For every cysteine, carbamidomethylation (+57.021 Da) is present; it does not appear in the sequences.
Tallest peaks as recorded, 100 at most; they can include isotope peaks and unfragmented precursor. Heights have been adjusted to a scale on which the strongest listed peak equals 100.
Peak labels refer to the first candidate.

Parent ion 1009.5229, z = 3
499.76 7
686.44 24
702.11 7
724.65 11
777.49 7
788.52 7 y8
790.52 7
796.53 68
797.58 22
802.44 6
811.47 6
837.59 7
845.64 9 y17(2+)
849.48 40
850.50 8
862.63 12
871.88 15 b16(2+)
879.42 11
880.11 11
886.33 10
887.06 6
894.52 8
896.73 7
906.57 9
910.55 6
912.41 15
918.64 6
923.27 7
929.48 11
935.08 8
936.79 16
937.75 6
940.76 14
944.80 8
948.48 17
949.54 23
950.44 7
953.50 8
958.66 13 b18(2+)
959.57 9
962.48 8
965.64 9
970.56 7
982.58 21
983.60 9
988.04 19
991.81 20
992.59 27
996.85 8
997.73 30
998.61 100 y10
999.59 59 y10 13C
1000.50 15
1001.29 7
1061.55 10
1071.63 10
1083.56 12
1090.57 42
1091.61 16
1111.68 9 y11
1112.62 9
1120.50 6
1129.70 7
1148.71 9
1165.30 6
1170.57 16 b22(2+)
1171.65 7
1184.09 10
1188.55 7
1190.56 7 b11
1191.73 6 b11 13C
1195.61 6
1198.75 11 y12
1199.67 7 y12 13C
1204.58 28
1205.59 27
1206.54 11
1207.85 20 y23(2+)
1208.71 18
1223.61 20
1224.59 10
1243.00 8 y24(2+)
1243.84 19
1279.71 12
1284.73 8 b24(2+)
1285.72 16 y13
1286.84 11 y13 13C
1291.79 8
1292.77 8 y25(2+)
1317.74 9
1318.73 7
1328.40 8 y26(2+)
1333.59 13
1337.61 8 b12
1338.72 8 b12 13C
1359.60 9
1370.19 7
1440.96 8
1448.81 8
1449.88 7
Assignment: ELEAVAPEHTIFTSN(deam)TSSIPITDIAVAAK - likely, 80%
Neutral mass: 3025.547 Da

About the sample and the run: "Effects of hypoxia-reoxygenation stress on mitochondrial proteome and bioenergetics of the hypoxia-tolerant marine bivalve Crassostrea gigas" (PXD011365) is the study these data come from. Sampled organism(s): Magallana gigas. Experimental condition: material: gill mitochondria; extract: phosphoprotein-enriched mitochondrial proteins. Proteins were digested with trypsin. Fragment tolerance: 0.5 m/z.